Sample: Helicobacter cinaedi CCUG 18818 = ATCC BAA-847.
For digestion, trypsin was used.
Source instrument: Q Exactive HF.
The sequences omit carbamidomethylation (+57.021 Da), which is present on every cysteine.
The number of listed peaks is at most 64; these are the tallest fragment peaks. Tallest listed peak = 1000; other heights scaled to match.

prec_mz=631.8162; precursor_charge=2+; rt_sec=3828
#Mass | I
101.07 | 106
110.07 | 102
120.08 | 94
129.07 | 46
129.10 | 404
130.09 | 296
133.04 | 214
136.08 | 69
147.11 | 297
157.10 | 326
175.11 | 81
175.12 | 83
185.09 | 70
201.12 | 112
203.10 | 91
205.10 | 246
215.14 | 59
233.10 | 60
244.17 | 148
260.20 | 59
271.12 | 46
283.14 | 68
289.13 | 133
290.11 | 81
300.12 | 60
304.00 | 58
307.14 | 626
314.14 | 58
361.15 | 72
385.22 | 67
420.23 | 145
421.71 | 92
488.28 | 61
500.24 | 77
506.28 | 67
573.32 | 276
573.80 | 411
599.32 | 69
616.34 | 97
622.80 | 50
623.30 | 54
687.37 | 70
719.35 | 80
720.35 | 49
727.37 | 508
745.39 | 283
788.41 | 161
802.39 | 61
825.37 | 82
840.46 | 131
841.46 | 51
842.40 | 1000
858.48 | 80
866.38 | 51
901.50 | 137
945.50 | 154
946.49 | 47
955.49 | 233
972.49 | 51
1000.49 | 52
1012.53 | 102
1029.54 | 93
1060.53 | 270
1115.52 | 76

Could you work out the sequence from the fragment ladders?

In neutral form, the 2+ precursor at m/z 631.8162 has a mass of 1261.618 Da.

y series (read from the C-terminus; start 19.018, water plus a proton):
y1 175.12: +156.10 = R
y 488.28: +313.16 = an unread stretch
y 616.34: +128.06 = Q
y 745.39: +129.05 = E
y 858.48: +113.09 = L/I
y 945.50: +87.02 = S
y 1060.53: +115.03 = D
Interval from the last y ion to the full peptide (MH+): 202.10 = a gap that fits A + M, or T + T (order open)

That gives [gap 202.10]DSLEQ[gap 313.16]R; these steps do not settle the rest. Leu and Ile weigh the same, so both are written L.

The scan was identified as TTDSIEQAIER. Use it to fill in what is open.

TT accounts for the 202.10 gap (calc. 202.095).
AIE accounts for the 313.16 gap (calc. 313.164).
Its calculated mass is 1261.615 Da, and the precursor gives 1261.618.

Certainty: firm, 99%
Peaks accounted for: 101.07 = imm(Q) | 175.11 = a2 | 175.12 = y1 | 185.09 = b2-H2O | 203.10 = b2 | 300.12 = b3-H2O | 488.28 = y4 | 500.24 = b5-H2O | 599.32 = y5-NH3 | 616.34 = y5 | 623.30 = p-NH3^2+ | 727.37 = y6-H2O | 745.39 = y6 | 840.46 = y7-H2O | 858.48 = y7 | 945.50 = y8 | 1060.53 = y9